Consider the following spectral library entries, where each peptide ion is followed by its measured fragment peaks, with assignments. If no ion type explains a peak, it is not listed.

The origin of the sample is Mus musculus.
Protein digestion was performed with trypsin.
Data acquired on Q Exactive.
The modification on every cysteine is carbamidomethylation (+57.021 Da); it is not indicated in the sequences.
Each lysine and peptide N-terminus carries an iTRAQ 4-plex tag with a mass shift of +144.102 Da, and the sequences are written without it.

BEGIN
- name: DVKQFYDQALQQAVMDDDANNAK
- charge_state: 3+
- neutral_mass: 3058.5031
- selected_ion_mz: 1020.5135
MZ | Intensity | label
656.843 | 1.00 | b8^2+
592.813 | 0.98 | b7^2+
692.361 | 0.78 | b9^2+
291.214 | 0.40 | y1
145.109 | 0.36 | intact tag
362.251 | 0.26 | y2
101.071 | 0.25 | Imm-Q
661.372 | 0.23 | y5
359.204 | 0.23 | b2
1137.497 | 0.23 | y9
453.768 | 0.20 | b5^2+
476.296 | 0.18 | y3
1184.620 | 0.18 | b7
813.429 | 0.17 | b11^2+ iso1
1006.461 | 0.17 | y8
759.459 | 0.16 | b4
776.401 | 0.14 | y6
631.401 | 0.13 | b3
748.901 | 0.12 | b10^2+
299.171 | 0.12 | internal-QAV
260.136 | 0.11 | b1
590.338 | 0.11 | y4
1236.563 | 0.11 | y10
535.299 | 0.11 | b6^2+
257.124 | 0.11 | internal-QQ
906.527 | 0.11 | b5
891.429 | 0.10 | y7
242.150 | 0.10 | internal-LQ
683.851 | 0.10 | b9-17^2+
244.093 | 0.09 | internal-DQ
1383.708 | 0.09 | b9
200.103 | 0.09 | internal-QA
812.933 | 0.09 | b11^2+
1312.673 | 0.09 | b8
1307.597 | 0.08 | y11
END
Estimated confidence: 99%

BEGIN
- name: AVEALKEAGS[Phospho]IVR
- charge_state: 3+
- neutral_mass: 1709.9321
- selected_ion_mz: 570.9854
MZ | Intensity | label
175.119 | 1.00 | y1
538.326 | 0.75 | precursor-98^3+
585.358 | 0.46 | y10-98^2+
216.145 | 0.35 | b1
145.109 | 0.33 | intact tag
584.350 | 0.31 | y6-98
444.257 | 0.30 | b3
515.297 | 0.28 | b4
713.394 | 0.28 | y7-98
188.150 | 0.26 | a1
649.882 | 0.20 | y11-98^2+
158.093 | 0.18 | y1-17
450.790 | 0.18 | b6^2+
274.187 | 0.16 | y2
699.412 | 0.16 | y12-98^2+
613.853 | 0.15 | b10-98^2+
315.214 | 0.09 | b2
985.587 | 0.08 | y8-98
102.055 | 0.08 | Imm-E
229.119 | 0.07 | internal-VE
112.087 | 0.07 | Imm-R-17
493.298 | 0.07 | y8-98^2+
550.839 | 0.07 | b8^2+
456.294 | 0.06 | y4-98
549.838 | 0.06 | y9-98^2+
1098.673 | 0.06 | y9-98
416.265 | 0.05 | a3
287.219 | 0.05 | a2
628.376 | 0.05 | b5
513.316 | 0.05 | y5-98
387.272 | 0.05 | y3
257.159 | 0.05 | y2-17
END
Estimated confidence: 99%